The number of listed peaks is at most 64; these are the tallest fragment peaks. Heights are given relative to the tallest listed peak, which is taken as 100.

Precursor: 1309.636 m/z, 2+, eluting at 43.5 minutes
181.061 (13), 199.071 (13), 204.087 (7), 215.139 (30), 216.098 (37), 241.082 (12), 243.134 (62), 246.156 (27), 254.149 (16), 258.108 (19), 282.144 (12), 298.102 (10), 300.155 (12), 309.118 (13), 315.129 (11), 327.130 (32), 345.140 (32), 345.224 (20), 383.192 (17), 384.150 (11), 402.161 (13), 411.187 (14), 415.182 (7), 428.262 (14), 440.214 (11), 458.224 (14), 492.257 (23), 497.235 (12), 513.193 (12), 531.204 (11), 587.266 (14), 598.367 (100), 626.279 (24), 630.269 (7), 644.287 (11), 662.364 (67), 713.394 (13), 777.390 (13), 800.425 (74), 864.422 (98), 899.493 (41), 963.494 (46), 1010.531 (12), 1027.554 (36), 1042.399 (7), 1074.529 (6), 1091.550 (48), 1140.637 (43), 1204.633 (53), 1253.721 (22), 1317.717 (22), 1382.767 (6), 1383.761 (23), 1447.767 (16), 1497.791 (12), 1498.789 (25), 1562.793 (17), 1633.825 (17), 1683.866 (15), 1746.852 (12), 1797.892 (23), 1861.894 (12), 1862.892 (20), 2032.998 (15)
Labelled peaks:
ion	m/z
y2 +AR	246.16
y3 +V	345.22
y4 +M(ox)	492.26
y6 +GL	662.36
y7 +D	777.39
y8 +S	864.42
y9 +V	963.49
y10 +Q	1091.55
y11 +L	1204.63
y12 +I	1317.72
y16	1746.85
y17 +D	1861.89
b2 +IE	243.13
b4 +SQ	458.22
b5 +E	587.27
b6 +G	644.29
y4-64	428.26
y6-64	598.37
y7-64	713.39
y8-64	800.43
y9-64	899.49
y10-64	1027.55
y10-17	1074.53
y11-64	1140.64
y12-64	1253.72
y13-64	1382.77
y14-64	1497.79
y17-64	1797.89
b4-18	440.21
b6-18	626.28
a2	215.14
int. SQ	216.10
int. QE	258.11
int. EGI-18	282.14
int. EGI	300.16
int. QEG	315.13
int. ESQ-18	327.13
int. ESQ	345.14
int. SQEG	402.16
int. EGID	415.18
y17 isotope	1862.89
Putative peptide: IESQEGIDNADEILQVSDGLM(ox)VAR (prob. 0.99)
PTMs: oxidation on M21
Formula: C108H180N30O43S
Monoisotopic mass: 2617.2541 Da
Share of listed intensity explained: 79%
Bonds covered: 16 of 23
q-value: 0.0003
Precursor neutral mass: 2617.257 Da

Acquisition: Protease used: trypsin. Note that the data were acquired on Q Exactive with HCD fragmentation.